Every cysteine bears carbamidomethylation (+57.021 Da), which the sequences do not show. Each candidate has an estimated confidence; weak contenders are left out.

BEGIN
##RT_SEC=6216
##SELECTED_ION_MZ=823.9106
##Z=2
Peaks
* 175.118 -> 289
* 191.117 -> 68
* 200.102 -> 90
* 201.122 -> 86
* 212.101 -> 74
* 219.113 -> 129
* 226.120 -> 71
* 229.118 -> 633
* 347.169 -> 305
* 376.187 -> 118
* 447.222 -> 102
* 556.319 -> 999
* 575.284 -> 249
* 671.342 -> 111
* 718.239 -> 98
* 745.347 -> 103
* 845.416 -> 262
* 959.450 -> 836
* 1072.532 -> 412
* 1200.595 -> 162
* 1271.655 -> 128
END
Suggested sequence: VEFAQINSSDGPQVR, firm, 99%
Precursor mass error: +0.4 ppm
Labelled peaks:
y1	175.118
internal FA-CO	191.117
internal AQ	200.102
a2	201.122
internal FA	219.113
internal PQ	226.120
b2	229.118
internal FAQ	347.169
b3	376.187
b4	447.222
y5	556.319
b5	575.284
y6	671.342
y8	845.416
y9	959.450
y10	1072.532
y11	1200.595

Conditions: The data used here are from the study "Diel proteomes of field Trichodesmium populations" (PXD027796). Sample details: organism: Trichodesmium; material: colonies of mixed morphology; setting: open ocean surface, subtropical Atlantic; extract: SDS protein extract, tryptic digest. Digested with trypsin. Source instrument: Q Exactive HF.